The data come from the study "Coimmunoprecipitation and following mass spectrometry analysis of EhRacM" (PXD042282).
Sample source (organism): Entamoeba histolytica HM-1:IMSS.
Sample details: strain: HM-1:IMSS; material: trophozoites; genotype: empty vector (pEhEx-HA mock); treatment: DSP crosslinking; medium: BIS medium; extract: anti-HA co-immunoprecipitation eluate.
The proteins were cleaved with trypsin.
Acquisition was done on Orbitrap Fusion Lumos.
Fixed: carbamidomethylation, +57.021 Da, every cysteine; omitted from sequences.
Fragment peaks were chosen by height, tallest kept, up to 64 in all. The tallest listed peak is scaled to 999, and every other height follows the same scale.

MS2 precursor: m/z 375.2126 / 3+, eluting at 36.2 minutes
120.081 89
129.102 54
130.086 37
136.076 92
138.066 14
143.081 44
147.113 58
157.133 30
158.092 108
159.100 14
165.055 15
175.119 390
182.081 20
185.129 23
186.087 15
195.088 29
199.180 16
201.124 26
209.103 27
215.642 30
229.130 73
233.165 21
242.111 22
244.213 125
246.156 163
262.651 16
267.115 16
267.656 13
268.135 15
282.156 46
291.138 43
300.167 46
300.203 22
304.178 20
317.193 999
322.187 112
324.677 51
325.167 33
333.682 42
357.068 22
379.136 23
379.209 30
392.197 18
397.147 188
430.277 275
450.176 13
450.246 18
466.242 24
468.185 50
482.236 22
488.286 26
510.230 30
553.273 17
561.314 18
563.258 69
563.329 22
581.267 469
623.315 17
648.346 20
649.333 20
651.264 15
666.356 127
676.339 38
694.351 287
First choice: LAHGSDLIAAR (prob. 0.99)
PTMs: none
Molecular formula: C48H82N16O15
Calculated mass: 1122.6146 Da
Precursor error: +1.3 ppm
Share of listed intensity explained: 76%
Source protein: 19S cap proteasome S2 subunit (EHI_198010, C4MB71)
Measured neutral mass: 1122.616 Da
Ion assignments:
143.081 → internal AA
157.133 → a2
158.092 → y1-NH3
159.100 → y3++
175.119 → y1
185.129 → b2
195.088 → internal HG
209.103 → internal AH
215.642 → y4++
229.130 → y2-NH3
246.156 → y2
291.138 → b6++
300.167 → y3-NH3
304.178 → b3-H2O
317.193 → y3
322.187 → b3
379.209 → b4
397.147 → internal HGSD
430.277 → y4
466.242 → b5
553.273 → a6
563.258 → b6-H2O
581.267 → b6
666.356 → a7
676.339 → b7-H2O
694.351 → b7